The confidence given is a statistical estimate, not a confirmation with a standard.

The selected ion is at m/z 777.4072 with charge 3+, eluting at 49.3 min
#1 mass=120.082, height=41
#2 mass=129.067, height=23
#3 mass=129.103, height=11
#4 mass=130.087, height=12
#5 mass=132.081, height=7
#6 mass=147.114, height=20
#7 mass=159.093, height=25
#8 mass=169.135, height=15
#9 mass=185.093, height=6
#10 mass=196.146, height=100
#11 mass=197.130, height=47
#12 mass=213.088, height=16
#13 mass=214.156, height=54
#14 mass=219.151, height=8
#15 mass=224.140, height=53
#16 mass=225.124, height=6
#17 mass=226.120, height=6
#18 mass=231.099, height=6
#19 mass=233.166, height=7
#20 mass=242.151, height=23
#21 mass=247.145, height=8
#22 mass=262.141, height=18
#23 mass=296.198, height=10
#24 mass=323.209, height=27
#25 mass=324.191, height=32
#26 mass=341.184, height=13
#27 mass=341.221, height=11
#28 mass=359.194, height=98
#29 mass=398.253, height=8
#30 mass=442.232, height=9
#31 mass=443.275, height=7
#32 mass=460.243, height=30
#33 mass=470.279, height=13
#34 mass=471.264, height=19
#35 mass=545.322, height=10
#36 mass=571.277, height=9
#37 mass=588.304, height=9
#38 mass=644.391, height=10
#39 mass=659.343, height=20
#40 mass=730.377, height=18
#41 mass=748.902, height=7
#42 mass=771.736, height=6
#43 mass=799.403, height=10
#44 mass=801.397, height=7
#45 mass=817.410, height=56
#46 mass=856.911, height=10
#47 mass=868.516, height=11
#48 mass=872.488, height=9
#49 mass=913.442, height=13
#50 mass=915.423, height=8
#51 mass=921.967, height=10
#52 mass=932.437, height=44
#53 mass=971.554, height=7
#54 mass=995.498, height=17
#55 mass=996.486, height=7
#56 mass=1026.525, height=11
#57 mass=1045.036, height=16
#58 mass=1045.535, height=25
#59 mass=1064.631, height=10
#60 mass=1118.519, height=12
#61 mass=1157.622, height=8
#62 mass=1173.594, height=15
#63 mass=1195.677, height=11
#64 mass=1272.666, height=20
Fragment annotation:
y1 +K 147.114
y2 +D 262.141
y3 +P 359.194
y4 +T 460.243
y5 +Q 588.304
y6 +A 659.343
y7 +A 730.377
y8 +S 817.410
y9 +N[Deamidated] 932.437
y10 +W 1118.519
y14 2+ 801.397
y16 2+ +LQ 921.967
y17 2+ +F 995.498
y18 2+ +V 1045.036
b2 +QI 242.151
b3 +V 341.221
b7 2+ 443.275
y1-H2O 129.103
y1-NH3 130.087
y3-H2O 341.184
y4-H2O 442.232
y5-NH3 571.277
y8-H2O 799.403
y15-NH3 2+ 856.911
b2-H2O 224.140
b2-NH3 225.124
b3-H2O 323.209
b3-NH3 324.191
b4-H2O 470.279
b4-NH3 471.264
b7-NH3 868.516
b9-NH3 1064.631
b10-NH3 1195.677
b18-NH3 2+ 1026.525
a2 214.156
precursor-NH3 3+ 771.736
internal-PV-CO 169.135
internal-PD-CO 185.093
internal-PV 197.130
internal-PD 213.088
internal-VF-CO 219.151
internal-VF 247.145
internal-LQR 398.253
internal-FLQR 545.322
immonium F 120.082
immonium W 159.093
y18 2+ isotope 1045.535
ID: QIVFLQRPVMWN[Deamidated]SAAQTPDK
Match probability: 0.99
Lower-ranked matches: none in contention
PTMs: deamidation on N12; Elemental formula: C105H164N28O30S; Calculated monoisotopic mass: 2329.1889 Da; Intensity explained: 78%; Bonds covered: 15 of 19; Taxon: Homo sapiens; Neutral mass: 2329.200 Da

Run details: organism=Homo sapiens. Digest: trypsin. Precursors were fragmented using HCD.